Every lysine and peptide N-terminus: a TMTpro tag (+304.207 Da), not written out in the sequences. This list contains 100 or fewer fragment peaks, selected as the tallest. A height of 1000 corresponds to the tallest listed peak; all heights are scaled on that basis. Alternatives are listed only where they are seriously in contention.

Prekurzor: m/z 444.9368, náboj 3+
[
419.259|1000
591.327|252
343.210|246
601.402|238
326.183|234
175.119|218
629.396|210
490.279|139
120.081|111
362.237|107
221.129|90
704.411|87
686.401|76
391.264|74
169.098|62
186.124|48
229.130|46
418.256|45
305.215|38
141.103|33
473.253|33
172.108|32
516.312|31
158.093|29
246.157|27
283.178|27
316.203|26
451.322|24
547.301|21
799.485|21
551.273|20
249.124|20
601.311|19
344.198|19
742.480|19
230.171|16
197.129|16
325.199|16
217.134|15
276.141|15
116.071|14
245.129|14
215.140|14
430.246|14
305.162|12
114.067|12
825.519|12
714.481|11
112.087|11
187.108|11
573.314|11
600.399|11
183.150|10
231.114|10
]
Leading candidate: GGPILTFPAR
How sure: near certain, 99%
Modified residues: only the fixed ones | Calculated mass: 1331.7886 Da | Cleavages seen: 9 of 9 | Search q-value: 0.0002 | Neutral mass: 1331.789 Da
Peak labels:
mz,ion
419.259,b2
591.327,y5
343.210,y3
601.402,a4
326.183,y3-NH3
175.119,y1
629.396,b4
490.279,y4
120.081,imm(F)
362.237,b1
221.129,internal TF-CO
704.411,y6
686.401,y6-H2O
391.264,a2
169.098,internal PA
229.130,y2-NH3
305.215,whole tag
141.103,internal PA-CO
473.253,y4-NH3
172.108,y3++
516.312,b3
158.093,y1-NH3
246.157,y2
799.485,y7-H2O
249.124,internal TF
344.198,y6-NH3++
742.480,b5
197.129,internal LT-H2O
325.199,y3-H2O
217.134,internal FP-CO
245.129,internal FP
215.140,internal LT
825.519,b6-H2O
714.481,a5
112.087,imm(R-NH3)
573.314,y5-H2O
231.114,internal TF-H2O

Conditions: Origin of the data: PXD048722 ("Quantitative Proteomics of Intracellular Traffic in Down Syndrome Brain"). Organism of origin: Mus musculus. Sample details: strain: Ts65Dn x B6C3F1 offspring; material: cerebral cortex synaptic fraction; extract: Triton-insoluble synaptic fraction. Proteolytic enzyme: trypsin. The data come from Orbitrap Fusion.